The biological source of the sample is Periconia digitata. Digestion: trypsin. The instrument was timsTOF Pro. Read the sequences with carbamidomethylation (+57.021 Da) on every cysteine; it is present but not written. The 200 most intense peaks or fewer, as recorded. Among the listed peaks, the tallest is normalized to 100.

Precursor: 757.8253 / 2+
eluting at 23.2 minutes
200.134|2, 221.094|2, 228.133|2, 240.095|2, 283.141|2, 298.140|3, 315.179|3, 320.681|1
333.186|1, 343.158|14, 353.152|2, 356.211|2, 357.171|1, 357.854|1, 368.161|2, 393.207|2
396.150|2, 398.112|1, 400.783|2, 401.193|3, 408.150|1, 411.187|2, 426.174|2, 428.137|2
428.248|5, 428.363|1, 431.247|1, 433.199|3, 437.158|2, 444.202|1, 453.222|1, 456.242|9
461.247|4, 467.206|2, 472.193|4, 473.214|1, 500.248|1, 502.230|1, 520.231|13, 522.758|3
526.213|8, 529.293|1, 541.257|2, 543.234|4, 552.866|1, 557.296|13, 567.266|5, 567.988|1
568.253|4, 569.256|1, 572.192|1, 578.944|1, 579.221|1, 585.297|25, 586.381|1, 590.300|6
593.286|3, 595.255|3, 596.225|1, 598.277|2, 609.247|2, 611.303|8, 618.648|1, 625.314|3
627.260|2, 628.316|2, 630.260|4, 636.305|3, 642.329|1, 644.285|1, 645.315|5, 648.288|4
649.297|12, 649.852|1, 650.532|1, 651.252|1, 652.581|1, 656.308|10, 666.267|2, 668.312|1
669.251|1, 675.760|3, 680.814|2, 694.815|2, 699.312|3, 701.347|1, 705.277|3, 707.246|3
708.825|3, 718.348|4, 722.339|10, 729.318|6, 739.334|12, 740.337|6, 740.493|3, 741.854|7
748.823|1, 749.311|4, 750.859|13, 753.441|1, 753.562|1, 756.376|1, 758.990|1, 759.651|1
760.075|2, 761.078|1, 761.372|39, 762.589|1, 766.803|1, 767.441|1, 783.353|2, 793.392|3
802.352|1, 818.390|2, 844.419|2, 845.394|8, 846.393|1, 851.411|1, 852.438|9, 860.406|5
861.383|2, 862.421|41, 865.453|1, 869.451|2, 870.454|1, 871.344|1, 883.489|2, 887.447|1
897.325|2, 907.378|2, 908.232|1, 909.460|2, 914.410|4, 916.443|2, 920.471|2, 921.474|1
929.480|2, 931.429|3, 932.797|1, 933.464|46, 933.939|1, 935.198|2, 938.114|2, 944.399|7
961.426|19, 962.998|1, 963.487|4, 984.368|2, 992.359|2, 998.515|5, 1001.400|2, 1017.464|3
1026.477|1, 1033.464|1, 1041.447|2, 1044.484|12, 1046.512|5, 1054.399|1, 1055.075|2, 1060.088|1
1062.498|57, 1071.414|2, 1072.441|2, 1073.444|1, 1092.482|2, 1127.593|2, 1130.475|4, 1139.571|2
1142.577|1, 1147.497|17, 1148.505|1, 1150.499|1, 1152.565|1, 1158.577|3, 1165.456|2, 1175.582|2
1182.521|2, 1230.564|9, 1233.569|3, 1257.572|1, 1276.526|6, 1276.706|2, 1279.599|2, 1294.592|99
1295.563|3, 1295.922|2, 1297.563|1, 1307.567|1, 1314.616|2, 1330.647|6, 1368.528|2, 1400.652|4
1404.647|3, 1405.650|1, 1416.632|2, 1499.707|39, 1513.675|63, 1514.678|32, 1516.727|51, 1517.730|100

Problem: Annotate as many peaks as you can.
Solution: [(333.19, "y2 +WK"), (461.25, "y3 +Q"), (590.30, "y4 +E"), (718.35, "y5 +Q"), (961.43, "y7 +DQ"), (1147.50, "y9 +GE"), (1294.59, "y10 +F"), (729.32, "y11^2 +Y"), (221.09, "b2 +GY"), (368.16, "b3 +F"), (669.25, "b6 +GED"), (1054.40, "b9 +QQE"), (1368.53, "b11 +QW"), (315.18, "y2-H2O"), (944.40, "y7-NH3"), (1130.48, "y9-NH3"), (1165.46, "b10-NH3"), (748.82, "prec-H2O^2"), (749.31, "prec-NH3^2"), (1148.51, "y9 M+1")]

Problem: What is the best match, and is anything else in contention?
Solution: GYFGEDQQEQWK [near certain, 99%]

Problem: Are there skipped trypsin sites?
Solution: None.

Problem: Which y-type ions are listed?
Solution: y2, y3, y4, y5, y7, y9, y10 and y11.

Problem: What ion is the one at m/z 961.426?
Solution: The peak at m/z 961.426 belongs to y7, i.e. the last 7 residues (DQQEQWK), charge 1+.

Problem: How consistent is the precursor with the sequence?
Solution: The calculated m/z is 757.8310, so the error is -7.5 ppm.